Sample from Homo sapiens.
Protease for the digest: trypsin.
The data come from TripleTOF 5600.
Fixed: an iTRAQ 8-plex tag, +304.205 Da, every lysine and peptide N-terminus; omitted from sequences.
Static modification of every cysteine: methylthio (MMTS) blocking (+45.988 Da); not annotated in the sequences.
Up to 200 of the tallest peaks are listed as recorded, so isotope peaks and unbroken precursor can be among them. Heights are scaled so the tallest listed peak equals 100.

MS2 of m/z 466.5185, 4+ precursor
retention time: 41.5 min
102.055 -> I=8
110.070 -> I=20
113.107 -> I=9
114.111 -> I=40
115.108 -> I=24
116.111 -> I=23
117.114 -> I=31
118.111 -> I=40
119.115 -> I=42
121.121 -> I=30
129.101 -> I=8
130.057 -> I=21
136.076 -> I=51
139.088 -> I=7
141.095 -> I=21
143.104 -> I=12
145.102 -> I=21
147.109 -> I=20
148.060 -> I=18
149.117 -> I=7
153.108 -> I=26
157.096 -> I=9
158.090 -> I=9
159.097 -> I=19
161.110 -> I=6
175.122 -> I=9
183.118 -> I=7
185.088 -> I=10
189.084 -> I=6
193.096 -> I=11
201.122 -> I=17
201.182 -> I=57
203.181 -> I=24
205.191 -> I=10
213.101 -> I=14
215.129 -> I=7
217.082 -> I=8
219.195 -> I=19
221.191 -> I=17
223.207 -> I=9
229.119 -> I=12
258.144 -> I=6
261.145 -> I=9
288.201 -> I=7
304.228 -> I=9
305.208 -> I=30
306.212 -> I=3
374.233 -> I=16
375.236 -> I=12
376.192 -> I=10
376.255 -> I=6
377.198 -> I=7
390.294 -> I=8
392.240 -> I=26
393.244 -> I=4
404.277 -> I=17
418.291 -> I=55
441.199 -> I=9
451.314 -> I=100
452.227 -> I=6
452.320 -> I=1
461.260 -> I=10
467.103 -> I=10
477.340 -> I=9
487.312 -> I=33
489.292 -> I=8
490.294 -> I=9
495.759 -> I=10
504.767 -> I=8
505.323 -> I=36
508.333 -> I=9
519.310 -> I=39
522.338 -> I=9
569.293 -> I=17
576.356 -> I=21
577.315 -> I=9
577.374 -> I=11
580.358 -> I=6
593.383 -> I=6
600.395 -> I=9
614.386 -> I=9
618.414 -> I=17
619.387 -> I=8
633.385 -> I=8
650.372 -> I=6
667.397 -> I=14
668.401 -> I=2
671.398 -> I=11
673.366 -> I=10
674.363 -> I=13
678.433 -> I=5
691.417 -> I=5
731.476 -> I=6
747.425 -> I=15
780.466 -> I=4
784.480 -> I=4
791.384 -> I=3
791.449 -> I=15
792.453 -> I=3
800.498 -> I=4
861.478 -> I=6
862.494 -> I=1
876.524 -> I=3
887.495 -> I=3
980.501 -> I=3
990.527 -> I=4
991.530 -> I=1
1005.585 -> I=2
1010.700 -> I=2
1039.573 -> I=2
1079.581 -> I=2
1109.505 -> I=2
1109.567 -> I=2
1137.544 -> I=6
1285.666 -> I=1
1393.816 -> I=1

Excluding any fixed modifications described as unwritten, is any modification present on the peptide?
None.

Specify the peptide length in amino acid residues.
11 residues.

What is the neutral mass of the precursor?
The calculation (m/z − 1.00728) × 4 returns 1862.045 Da.

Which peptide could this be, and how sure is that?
{"LSQNNFALGYK": 0.99}

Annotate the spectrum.
  113.107 tag reporter
  114.111 tag reporter
  115.108 tag reporter
  116.111 tag reporter
  117.114 tag reporter
  118.111 tag reporter
  119.115 tag reporter
  121.121 tag reporter
  136.076 Imm-Y
  305.208 cleaved tag
  306.212 cleaved tag isotope
  390.294 a1
  418.291 b1
  451.314 y1
  452.320 y1 isotope
  477.340 a2
  487.312 b2-H2O
  505.323 b2
  614.386 y2
  633.385 b3
  671.398 y3
  747.425 b4
  784.480 y4
  861.478 b5
  990.527 b6-H2O
  991.530 b6-H2O isotope
  1079.581 b7

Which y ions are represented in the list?
y1, y2, y3 and y4.

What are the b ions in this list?
b1, b2, b3, b4, b5 and b7.

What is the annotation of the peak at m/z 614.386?
The annotation at m/z 614.386 is y2, which stands for the last 2 residues (YK), charge 1+.